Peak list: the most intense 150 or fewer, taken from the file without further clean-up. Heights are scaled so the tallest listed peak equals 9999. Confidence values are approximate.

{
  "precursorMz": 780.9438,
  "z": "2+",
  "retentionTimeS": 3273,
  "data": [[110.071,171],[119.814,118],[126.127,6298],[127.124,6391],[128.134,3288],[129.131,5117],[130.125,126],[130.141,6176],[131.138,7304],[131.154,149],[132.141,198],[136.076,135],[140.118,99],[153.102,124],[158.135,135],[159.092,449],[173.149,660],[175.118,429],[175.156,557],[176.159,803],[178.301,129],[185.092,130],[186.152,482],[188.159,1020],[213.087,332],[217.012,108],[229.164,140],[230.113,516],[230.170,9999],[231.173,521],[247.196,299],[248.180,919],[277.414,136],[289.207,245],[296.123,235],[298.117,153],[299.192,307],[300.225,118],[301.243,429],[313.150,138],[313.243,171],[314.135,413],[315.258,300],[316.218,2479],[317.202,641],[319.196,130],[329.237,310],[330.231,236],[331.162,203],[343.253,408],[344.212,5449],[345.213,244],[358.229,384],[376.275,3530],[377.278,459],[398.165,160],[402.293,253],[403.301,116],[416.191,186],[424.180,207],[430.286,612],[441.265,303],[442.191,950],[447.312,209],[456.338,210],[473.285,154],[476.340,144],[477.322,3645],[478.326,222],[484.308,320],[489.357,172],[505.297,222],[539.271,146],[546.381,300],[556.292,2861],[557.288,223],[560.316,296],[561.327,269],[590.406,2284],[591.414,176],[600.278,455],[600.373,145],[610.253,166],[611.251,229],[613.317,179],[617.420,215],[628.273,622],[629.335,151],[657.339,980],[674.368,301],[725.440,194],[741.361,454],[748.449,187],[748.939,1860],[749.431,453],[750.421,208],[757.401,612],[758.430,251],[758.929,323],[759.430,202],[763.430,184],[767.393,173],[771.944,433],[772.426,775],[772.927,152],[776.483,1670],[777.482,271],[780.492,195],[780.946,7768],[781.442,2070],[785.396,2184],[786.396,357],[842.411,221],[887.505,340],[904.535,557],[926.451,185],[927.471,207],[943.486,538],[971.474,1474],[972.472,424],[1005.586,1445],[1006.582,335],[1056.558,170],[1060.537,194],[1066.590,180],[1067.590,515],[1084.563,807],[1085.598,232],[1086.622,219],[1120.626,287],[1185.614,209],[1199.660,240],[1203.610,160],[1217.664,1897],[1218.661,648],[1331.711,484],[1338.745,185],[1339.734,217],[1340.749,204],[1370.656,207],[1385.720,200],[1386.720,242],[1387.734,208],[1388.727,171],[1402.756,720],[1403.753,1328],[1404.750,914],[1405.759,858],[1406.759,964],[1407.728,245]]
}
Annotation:
mz,ion
376.275,y1
477.322,y2
590.406,y3
776.483,y4
904.535,y5
1005.586,y6
1120.626,y7
1217.664,y8
344.212,b1
441.265,b2
556.292,b3
657.339,b4
785.396,b5
971.474,b6
1084.563,b7
1185.614,b8
1199.660,y8-H2O
539.271,b3-NH3
767.393,b5-H2O
316.218,a1
757.401,a5
943.486,a6
1056.558,a7
771.944,precursor-H2O++
772.426,precursor-NH3++
780.946,precursor++
185.092,internal-PD-CO
213.087,internal-PD
230.113,internal-TQ
296.123,internal-PDT-H2O
314.135,internal-PDT
416.191,internal-TQW
442.191,internal-PDTQ
628.273,internal-PDTQW
159.092,W immonium
230.170,whole tag
126.127,tag reporter
127.124,tag reporter
128.134,tag reporter
129.131,tag reporter
130.141,tag reporter
131.138,tag reporter
132.141,tag reporter M+1
231.173,whole tag M+1
345.213,b1 M+1
377.278,y1 M+1
478.326,y2 M+1
591.414,y3 M+1
772.927,precursor-NH3++ M+1
777.482,y4 M+1
781.442,precursor++ M+1
786.396,b5 M+1
972.472,b6 M+1
1006.582,y6 M+1
1218.661,y8 M+1
Sequence: [+229.1629]-NPDTQWITK[+229.1629]
Match probability: 0.99
PTMs: a TMT 6/10/11-plex tag on the N-terminus and a TMT 6/10/11-plex tag on K9
Chemical formula: C65[13C]8H115N15[15N]2O20
Monoisotopic mass: 1559.8713 Da
Neutral mass: 1559.873 Da
Residues the ladder does not order: none

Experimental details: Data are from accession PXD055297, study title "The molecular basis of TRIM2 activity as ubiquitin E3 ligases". Organisms in this study: Homo sapiens and Mus musculus. Lysis, reduction/alkylation, SP3 trypsin digestion, TMT isobaric labelling, pooling, offline high pH reversed-phase fractionation; nanoLC C18 with DDA on Orbitrap Fusion Lumos, positive mode. Recorded for this sample: method: TMT isobaric labelling, high pH reversed-phase fractionation, nanoLC-MS/MS DDA; fraction: fraction 3. The enzyme used for digestion was trypsin. Fragmentation = HCD.